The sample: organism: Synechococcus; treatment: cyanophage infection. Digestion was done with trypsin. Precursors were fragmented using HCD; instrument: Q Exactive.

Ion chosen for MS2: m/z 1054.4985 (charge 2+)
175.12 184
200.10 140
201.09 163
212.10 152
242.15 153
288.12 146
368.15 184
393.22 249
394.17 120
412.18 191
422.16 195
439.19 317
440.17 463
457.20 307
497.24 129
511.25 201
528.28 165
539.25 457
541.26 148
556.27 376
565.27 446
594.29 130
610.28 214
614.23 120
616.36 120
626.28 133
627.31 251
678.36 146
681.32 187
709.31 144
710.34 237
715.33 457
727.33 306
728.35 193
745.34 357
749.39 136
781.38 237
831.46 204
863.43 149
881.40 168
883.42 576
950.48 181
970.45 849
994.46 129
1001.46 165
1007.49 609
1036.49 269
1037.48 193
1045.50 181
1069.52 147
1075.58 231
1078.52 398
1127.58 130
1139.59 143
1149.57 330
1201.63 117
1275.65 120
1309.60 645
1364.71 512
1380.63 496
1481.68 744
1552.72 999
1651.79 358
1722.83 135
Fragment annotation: [(175.12, "y(1)"), (393.22, "y(3)"), (565.27, "y(5)"), (678.36, "y(6)"), (749.39, "y(7)"), (863.43, "y(8)"), (950.48, "y(9)"), (1007.49, "y(10)"), (1078.52, "y(11)"), (1149.57, "y(12)"), (1309.60, "y(13)"), (1380.63, "y(14)"), (1481.68, "y(15)"), (1552.72, "y(16)"), (1651.79, "y(17)"), (1722.83, "y(18)"), (212.10, "b(2)"), (457.20, "b(5)"), (556.27, "b(6)"), (627.31, "b(7)"), (728.35, "b(8)"), (368.15, "b(4)-H2O"), (439.19, "b(5)-H2O"), (710.34, "b(8)-H2O"), (781.38, "b(9)-H2O"), (528.28, "a(6)"), (1045.50, "prec-H2O^2"), (200.10, "int. AAG"), (242.15, "int. AVA")]
Match: (cam)-GPSSAVATAC(cam)AAGSNAIGDAFR
Match probability: 0.40